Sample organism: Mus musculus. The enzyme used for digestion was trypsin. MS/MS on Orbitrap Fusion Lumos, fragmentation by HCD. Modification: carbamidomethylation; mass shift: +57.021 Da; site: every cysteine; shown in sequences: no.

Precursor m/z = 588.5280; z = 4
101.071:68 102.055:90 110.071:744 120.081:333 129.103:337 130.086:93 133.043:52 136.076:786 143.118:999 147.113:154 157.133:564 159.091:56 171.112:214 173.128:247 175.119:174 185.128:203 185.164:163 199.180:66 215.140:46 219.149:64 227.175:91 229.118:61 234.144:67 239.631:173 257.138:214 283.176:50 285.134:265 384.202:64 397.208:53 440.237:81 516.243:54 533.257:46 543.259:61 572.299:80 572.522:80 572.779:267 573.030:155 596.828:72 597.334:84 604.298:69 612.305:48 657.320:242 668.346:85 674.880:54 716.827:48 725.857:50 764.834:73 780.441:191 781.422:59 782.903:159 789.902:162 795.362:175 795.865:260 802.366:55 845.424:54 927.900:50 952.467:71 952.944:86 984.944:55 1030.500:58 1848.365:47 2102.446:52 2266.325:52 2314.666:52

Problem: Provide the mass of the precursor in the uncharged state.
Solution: 2350.083 Da, calculated as (m/z − 1.00728) × 4.

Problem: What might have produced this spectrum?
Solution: HFVLDECDKMLEQLDM[Oxidation]RR, high; or HFVLDECDKM[Oxidation]LEQLDMRR, very low
Localization is not certain.

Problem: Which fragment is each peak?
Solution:
101.071 imm. Q
102.055 imm. E
110.071 imm. H
120.081 imm. F
133.043 imm. C(cam)
175.119 y1
239.631 y3 2+
257.138 a2
285.134 b2
384.202 b3
572.299 y9-CH4SO 2+
604.298 y9 2+
612.305 b5
668.346 y10 2+
725.857 y11 2+
927.900 y14 2+

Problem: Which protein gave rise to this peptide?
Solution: ATP-dependent RNA helicase DDX39A (Ddx39a, Q8VDW0), residues 191 to 208.